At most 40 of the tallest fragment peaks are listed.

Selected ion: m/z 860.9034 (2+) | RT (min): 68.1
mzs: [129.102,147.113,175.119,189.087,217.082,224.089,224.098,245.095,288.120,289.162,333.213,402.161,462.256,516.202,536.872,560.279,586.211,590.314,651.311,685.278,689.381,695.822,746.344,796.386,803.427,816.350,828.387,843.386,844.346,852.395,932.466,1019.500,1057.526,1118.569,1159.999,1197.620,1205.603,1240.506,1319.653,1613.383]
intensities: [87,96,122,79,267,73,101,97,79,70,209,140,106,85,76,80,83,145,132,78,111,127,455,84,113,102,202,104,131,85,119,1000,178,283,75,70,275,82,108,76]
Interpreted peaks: 1019.50 -> y9, 1118.57 -> y10, 1205.60 -> y11, 217.08 -> b2, 333.21 -> y3, 590.31 -> y5, 402.16 -> b4, 932.47 -> y8, 803.43 -> y7, 689.38 -> y6, 1319.65 -> y12, 462.26 -> y4, 147.11 -> y1, 129.10 -> y1-H2O, 516.20 -> b5, 852.40 -> parent-NH3++, 586.21 -> b6-NH3, 288.12 -> b3, 189.09 -> a2, 685.28 -> b7-NH3
Hits:
1. SEANNSVSENVQESVK 99%
Elemental formula: C68H113N21O31; Precursor error: +0.6 ppm; Matched intensity: 59%; Cleavages seen: 13 of 15; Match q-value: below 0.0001; Organism: Drosophila melanogaster

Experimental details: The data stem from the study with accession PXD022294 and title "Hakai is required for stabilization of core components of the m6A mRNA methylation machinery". In terms of species, the sample is from Drosophila melanogaster. The sample: strain: S2R+; material: cells; genotype: control knockdown (lacZ dsRNA). Enzyme: trypsin. Instrument = Q Exactive Plus; fragmentation = HCD.